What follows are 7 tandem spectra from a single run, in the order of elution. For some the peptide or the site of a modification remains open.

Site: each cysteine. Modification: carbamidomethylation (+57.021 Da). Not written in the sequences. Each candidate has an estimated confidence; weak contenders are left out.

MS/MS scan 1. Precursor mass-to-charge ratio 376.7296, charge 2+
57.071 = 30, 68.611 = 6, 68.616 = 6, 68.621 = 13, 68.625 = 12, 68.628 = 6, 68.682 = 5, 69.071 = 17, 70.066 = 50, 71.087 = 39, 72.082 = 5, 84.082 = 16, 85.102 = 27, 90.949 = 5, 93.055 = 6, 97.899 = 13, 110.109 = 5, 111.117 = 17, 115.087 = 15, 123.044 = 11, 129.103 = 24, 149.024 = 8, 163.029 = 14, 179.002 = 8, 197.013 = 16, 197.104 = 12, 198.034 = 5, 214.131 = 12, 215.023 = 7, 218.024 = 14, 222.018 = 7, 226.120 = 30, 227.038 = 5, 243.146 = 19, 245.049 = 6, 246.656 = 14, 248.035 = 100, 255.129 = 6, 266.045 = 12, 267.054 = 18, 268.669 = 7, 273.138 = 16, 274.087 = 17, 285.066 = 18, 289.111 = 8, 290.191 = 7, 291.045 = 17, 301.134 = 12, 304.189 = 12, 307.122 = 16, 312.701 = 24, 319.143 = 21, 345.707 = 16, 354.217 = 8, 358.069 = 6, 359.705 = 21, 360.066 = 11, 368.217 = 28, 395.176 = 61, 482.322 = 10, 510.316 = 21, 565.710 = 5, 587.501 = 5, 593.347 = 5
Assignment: KAAHGLR (weak)
Explained peaks: [(368.217, "p-NH3²⁺"), (84.082, "immonium K-NH3")]

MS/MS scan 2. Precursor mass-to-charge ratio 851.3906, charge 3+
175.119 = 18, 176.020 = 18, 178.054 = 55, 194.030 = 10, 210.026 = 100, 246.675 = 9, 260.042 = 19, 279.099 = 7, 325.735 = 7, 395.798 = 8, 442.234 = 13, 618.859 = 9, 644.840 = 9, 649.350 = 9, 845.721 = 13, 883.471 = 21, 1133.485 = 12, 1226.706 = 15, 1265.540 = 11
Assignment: SMDGARDSEIAMGGYQPHHLSHR (weak)
Explained peaks: [(175.119, "y1 +R"), (649.350, "y5"), (442.234, "y7²⁺ +PH"), (1133.485, "b11")]

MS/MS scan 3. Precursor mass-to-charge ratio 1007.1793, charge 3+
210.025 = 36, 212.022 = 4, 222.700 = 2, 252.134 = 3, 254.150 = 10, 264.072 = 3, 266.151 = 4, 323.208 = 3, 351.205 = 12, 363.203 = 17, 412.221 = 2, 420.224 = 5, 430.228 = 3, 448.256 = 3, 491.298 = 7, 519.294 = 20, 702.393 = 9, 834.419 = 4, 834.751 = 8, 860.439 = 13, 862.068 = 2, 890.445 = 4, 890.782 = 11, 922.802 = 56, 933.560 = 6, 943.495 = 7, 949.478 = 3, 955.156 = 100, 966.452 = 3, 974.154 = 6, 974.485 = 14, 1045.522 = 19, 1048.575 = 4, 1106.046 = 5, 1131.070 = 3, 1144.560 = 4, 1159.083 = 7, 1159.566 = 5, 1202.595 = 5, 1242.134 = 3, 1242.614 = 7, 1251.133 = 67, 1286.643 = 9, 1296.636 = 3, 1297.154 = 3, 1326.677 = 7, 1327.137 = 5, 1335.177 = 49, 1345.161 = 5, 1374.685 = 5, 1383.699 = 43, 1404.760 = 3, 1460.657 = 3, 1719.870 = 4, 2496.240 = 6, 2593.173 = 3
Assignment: VGPPPAPSGGLPGTDNSDQARDFALALKDR (strong)
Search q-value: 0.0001
Explained peaks: [(933.560, "y8"), (1048.575, "y9 +D"), (702.393, "y12²⁺ +QAR"), (1719.870, "y15 +NSD"), (860.439, "y15²⁺"), (1045.522, "y19²⁺"), (1159.083, "y22²⁺ +GGL"), (1202.595, "y23²⁺ +S"), (1251.133, "y24²⁺ +P"), (1286.643, "y25²⁺ +A"), (1335.177, "y26²⁺ +P"), (1383.699, "y27²⁺ +P"), (922.802, "y27³⁺"), (955.156, "y28³⁺ +P"), (974.154, "y29³⁺ +G"), (254.150, "b3 +VGP"), (351.205, "b4 +P"), (448.256, "b5 +P"), (519.294, "b6 +A"), (1242.134, "y24-H2O²⁺"), (1242.614, "y24-NH3²⁺"), (1326.677, "y26-NH3²⁺"), (1374.685, "y27-H2O²⁺"), (323.208, "a4"), (491.298, "a6"), (252.134, "int GPP"), (266.151, "int PPA"), (363.203, "int PPPA"), (412.221, "int PSGGL"), (974.485, "y29³⁺ 13C")]

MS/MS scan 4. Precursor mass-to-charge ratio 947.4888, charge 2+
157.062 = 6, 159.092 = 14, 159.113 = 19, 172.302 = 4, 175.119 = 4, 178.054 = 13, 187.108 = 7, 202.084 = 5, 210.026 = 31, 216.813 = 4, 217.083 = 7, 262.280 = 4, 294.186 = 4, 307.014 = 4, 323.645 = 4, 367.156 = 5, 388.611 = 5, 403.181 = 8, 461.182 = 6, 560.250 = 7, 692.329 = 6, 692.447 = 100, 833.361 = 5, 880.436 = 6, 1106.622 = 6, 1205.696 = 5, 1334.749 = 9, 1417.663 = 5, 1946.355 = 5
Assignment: SMQNVEVAEVDPPPLIR (strong)
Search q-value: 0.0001
Explained peaks: [(175.119, "y1 +R"), (692.447, "y6"), (1106.622, "y10"), (1205.696, "y11 +V"), (461.182, "b4"), (560.250, "b5 +V")]

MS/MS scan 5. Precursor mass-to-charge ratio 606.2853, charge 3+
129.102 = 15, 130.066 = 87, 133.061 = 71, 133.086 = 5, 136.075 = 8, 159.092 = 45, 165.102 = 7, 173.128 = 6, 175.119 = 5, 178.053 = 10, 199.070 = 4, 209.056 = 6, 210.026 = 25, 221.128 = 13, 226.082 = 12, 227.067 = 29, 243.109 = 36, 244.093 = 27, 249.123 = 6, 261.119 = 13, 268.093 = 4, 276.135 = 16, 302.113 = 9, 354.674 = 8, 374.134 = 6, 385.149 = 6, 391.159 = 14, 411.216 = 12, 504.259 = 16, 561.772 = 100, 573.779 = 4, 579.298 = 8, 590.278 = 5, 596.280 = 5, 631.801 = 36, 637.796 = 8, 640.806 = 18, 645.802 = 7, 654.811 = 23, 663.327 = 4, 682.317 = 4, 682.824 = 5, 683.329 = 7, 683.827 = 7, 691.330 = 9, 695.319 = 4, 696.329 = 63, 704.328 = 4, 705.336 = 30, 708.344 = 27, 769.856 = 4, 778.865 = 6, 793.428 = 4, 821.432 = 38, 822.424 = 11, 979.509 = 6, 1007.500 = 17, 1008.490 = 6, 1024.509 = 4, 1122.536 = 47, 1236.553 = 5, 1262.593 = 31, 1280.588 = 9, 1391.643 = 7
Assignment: GVERHEIWDWTFQN (very strong)
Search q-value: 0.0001
Explained peaks: [(133.061, "y1 +N"), (261.119, "y2 +Q"), (695.319, "y5 +WTF"), (579.298, "b5"), (708.344, "b6 +E"), (354.674, "b6²⁺"), (821.432, "b7 +I"), (411.216, "b7²⁺"), (1007.500, "b8 +W"), (504.259, "b8²⁺"), (1122.536, "b9 +D"), (561.772, "b9²⁺"), (654.811, "b10²⁺ +W"), (705.336, "b11²⁺ +T"), (778.865, "b12²⁺ +F"), (243.109, "y2-H2O"), (244.093, "y2-NH3"), (391.159, "y3-NH3"), (645.802, "b10-H2O²⁺"), (1391.643, "b11-H2O"), (696.329, "b11-H2O²⁺"), (769.856, "b12-H2O²⁺"), (129.102, "a2"), (979.509, "a8"), (221.128, "int TF-CO"), (249.123, "int TF"), (276.135, "int FQ"), (302.113, "int WD"), (159.092, "immonium W")]

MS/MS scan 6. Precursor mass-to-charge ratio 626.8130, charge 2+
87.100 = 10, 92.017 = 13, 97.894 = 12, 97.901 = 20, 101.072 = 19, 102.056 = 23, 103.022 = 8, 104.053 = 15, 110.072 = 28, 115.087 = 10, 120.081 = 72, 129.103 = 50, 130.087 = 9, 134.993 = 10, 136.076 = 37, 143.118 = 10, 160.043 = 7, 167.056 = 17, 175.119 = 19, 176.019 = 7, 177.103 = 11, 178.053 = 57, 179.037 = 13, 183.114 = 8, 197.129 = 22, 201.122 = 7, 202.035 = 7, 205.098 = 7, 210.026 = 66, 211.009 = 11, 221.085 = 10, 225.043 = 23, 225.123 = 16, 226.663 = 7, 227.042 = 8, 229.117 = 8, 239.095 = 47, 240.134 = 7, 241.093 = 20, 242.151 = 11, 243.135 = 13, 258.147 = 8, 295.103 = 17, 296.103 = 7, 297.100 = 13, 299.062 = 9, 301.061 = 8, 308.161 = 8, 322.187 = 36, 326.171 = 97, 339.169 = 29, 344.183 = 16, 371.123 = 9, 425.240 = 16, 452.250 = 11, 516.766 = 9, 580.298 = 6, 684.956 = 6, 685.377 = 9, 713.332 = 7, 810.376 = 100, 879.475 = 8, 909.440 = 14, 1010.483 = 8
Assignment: [+42.0106]-SLTVPEFDFR (very strong)
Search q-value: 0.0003
Explained peaks: [(175.119, "y1 +R"), (322.187, "y2 +F"), (713.332, "y5 +EFD"), (810.376, "y6 +P"), (909.440, "y7 +V"), (1010.483, "y8 +T"), (243.135, "b2 +[+42.0106]-SL"), (344.183, "b3 +T"), (225.123, "b2-H2O"), (326.171, "b3-H2O"), (425.240, "b4-H2O"), (102.056, "a1"), (120.081, "immonium F")]

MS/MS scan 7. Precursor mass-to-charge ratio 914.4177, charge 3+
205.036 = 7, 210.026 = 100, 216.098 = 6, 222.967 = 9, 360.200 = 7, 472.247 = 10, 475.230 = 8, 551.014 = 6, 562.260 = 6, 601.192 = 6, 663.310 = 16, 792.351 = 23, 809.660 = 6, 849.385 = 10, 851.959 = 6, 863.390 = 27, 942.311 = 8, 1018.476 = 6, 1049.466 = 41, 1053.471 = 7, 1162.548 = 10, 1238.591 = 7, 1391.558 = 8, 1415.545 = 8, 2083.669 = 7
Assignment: AADELWYGEDQLSTIWAETSDNAR (strong)
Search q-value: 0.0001
Explained peaks: [(360.200, "y3 +NAR"), (475.230, "y4 +D"), (562.260, "y5 +S"), (663.310, "y6 +T"), (792.351, "y7 +E"), (863.390, "y8 +A"), (1049.466, "y9 +W"), (1162.548, "y10 +I"), (849.385, "b7")]

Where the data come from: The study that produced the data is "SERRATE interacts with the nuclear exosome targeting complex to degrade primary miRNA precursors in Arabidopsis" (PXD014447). The sample was sourced from Arabidopsis thaliana. The protease here was trypsin. These spectra were measured on Q Exactive.